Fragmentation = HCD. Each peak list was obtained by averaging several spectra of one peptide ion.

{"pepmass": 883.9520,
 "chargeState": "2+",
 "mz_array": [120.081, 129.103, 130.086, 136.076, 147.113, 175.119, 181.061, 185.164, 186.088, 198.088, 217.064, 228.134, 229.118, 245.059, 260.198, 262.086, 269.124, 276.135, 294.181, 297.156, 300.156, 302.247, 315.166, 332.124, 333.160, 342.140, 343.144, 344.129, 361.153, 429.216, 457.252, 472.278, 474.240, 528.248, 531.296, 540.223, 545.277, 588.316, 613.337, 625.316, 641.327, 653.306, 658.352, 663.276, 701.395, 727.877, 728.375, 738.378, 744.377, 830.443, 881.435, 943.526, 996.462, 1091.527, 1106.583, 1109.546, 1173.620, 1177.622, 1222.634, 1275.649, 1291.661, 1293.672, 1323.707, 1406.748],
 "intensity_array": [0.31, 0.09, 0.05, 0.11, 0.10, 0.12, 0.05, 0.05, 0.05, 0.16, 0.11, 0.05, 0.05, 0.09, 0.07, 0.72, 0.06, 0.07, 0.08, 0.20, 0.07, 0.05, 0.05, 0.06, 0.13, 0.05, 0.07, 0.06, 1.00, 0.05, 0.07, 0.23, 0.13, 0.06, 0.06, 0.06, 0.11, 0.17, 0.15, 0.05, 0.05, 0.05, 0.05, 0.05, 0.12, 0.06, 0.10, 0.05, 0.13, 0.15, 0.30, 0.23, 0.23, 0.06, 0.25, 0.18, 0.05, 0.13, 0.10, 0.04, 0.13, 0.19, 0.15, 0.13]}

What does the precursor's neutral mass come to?
From (m/z − 1.00728) × 2 we get 1765.889 Da.

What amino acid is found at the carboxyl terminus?
Lysine, K.

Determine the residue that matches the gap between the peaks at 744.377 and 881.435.
A residue mass of 137.059, that of histidine (H), matches the observed gap of 137.058.

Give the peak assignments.
147.113 → y1+ +K
294.181 → y2+ +F
613.337 → y5+ +GVY
744.377 → y6+ +M
881.435 → y7+ +H
996.462 → y8+ +N[Deamidated]
1109.546 → y9+ +L
1222.634 → y10+ +I
1293.672 → y11+ +A
1406.748 → y12+ +I
262.086 → b2+ +M[Oxidation]N
361.153 → b3+ +V
474.240 → b4+ +I
545.277 → b5+ +A
129.103 → y1-H2O+
130.086 → y1-NH3+
198.088 → b2-CH4SO+
245.059 → b2-NH3+
297.156 → b3-CH4SO+
343.144 → b3-H2O+
344.129 → b3-NH3+
528.248 → b5-NH3+
641.327 → b6-NH3+
333.160 → a3+
229.118 → int. LN[Deamidated]
120.081 → immonium F
136.076 → immonium Y

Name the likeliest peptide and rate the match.
M[Oxidation]NVIAILN[Deamidated]HMGVYFK, 0.99